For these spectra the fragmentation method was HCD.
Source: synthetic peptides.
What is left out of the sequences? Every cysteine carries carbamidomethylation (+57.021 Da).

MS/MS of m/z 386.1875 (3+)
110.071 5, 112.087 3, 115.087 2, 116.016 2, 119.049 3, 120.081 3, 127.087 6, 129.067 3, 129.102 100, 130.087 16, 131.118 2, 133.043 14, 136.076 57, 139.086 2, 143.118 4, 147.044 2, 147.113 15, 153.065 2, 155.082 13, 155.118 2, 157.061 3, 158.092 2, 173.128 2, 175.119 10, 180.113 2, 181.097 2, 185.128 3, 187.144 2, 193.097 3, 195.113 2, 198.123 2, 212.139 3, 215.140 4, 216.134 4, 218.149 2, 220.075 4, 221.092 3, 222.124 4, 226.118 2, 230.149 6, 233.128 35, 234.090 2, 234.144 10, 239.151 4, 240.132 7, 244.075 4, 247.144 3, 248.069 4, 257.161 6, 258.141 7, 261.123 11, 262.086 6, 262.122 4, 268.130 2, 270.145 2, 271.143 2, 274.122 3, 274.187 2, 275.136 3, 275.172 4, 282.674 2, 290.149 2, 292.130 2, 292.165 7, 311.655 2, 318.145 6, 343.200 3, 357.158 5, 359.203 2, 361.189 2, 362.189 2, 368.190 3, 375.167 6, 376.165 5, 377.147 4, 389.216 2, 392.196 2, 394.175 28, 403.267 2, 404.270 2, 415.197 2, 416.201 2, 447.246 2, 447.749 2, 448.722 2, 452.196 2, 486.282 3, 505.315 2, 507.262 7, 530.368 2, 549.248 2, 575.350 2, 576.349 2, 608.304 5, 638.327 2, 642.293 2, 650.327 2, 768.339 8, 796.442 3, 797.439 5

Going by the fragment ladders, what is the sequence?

Precursor m/z 386.1875, charge 3+, neutral mass 1155.541 Da.

y-ion ladder, read starting at the C-terminus, from H2O plus a proton (19.018):
y1 147.113: +128.095 = K
y2 234.144: +87.031 = S
y3 394.175: +160.031 = C(+57.02)
y4 507.262: +113.087 = L/I
y5 608.304: +101.042 = T
y6 768.339: +160.035 = C(+57.02)
What is left from the last y ion to MH+: 388.21 = a gap that this step does not resolve

b series, read from the N-terminus, starting from a proton (1.007):
b2 261.123: +260.116 = a gap that may be L/I + M(+15.99), or P + Y (this step gives no order)
b3 389.216: +128.093 = K
b4 549.248: +160.032 = C(+57.02)

That gives (260.116 Da)KCTLCSK; these steps do not settle the rest. I and L are not distinguished.

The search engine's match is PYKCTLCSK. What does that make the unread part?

260.116 Da is PY, whose residues add up to 260.116.
The whole peptide comes to 1155.542 Da, against 1155.541 measured.

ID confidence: 99%
Peak labels:
mz,ion
129.102,y1-H2O
130.087,y1-NH3
133.043,imm(C(cam))
136.076,imm(Y)
147.113,y1
195.113,b3(2+)
216.134,y2-H2O
233.128,a2
234.144,y2
261.123,b2
357.158,CTL-H2O internal
375.167,CTL internal
376.165,y3-H2O
377.147,y3-NH3
389.216,b3
394.175,y3
448.722,y7(2+)
452.196,YKC internal
507.262,y4
549.248,b4
608.304,y5
768.339,y6